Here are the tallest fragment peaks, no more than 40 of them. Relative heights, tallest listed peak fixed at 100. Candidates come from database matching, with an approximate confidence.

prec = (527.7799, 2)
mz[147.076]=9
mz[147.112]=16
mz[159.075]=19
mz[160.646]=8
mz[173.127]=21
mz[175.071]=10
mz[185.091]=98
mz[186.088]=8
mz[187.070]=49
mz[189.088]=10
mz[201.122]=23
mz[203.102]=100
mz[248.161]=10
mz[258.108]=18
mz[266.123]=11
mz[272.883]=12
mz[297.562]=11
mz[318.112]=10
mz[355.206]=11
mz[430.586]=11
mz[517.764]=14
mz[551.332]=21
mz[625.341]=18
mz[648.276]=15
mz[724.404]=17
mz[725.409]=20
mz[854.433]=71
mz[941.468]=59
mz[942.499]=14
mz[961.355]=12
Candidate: LSSSEPVHAK
Match probability: 0.99
Also possible: nothing close
Modifications: none
Chemical formula: C45H75N13O16
Calculated monoisotopic mass: 1053.5455 Da
Mass error: -0.2 ppm
Share of listed intensity explained: 31%
Backbone bonds with an ion: 5 of 9
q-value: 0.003
Source protein: Nucleolar complex protein 3 homolog (NOC3L, Q8WTT2)
Location: 114-123
Taxon: Homo sapiens
Peptide ends: one end was not made by the enzyme
Peak identities:
* 147.11 = y1
* 173.13 = a2
* 201.12 = b2
* 355.21 = y3
* 551.33 = y5
* 854.43 = y8
* 941.47 = y9

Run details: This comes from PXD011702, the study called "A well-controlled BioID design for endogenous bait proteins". The sample is from Homo sapiens. Sample details: strain: HCT116; material: cells; treatment: doxorubicin and biotin; dose: doxorubicin 1 µM; biotin 50 µM; time: 24 h; medium: McCoy's 5A with dialyzed FBS; extract: streptavidin enrichment of biotinylated proteins. Proteins were proteolysed with trypsin. The instrument in this experiment was Q Exactive. Fragment peaks have been charge-reduced to 1+ wherever their charge could be determined.